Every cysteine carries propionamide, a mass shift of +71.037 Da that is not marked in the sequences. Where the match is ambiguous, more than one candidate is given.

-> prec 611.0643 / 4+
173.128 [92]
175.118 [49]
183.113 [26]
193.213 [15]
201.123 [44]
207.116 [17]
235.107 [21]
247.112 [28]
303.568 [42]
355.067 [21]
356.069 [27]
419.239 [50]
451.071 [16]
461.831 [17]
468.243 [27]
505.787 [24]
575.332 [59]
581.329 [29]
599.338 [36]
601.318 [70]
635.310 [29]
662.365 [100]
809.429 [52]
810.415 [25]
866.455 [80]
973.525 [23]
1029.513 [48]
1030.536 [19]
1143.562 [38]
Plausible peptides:
  TVDIGIVTAEDALNYGFSGVMLR | 90%
Molecular formula: C108H173N27O35S
Share of listed intensity explained: 67%
Organism: Bos taurus
Measured neutral mass: 2440.228 Da
Stretches of unproven order: T1-V2, D3-I6, V7-L13, G19-V20, M21-L22
Assigned peaks:
173.128 [92] "a2"
175.118 [49] "y1"
183.113 [26] "b2-18"
193.213 [15] "?"
201.123 [44] "b2"
207.116 [17] "?"
235.107 [21] "FS internal"
247.112 [28] "?"
303.568 [42] "?"
355.067 [21] "?"
356.069 [27] "?"
419.239 [50] "y3"
451.071 [16] "?"
461.831 [17] "?"
468.243 [27] "b5-18"
505.787 [24] "?"
575.332 [59] "y5"
581.329 [29] "b6-18"
599.338 [36] "b6"
601.318 [70] "?"
635.310 [29] "?"
662.365 [100] "y6"
809.429 [52] "y7"
810.415 [25] "?"
866.455 [80] "y8"
973.525 [23] "?"
1029.513 [48] "y9"
1030.536 [19] "?"
1143.562 [38] "y10"

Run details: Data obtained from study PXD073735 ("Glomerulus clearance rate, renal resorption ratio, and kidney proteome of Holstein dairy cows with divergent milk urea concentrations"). Species sampled: Bos taurus. Sample conditions: strain: German Holstein; material: kidney cortex and medulla; medium: total mixed ration, 15% crude protein. Digestion of the proteins employed trypsin. Run on Q Exactive HF.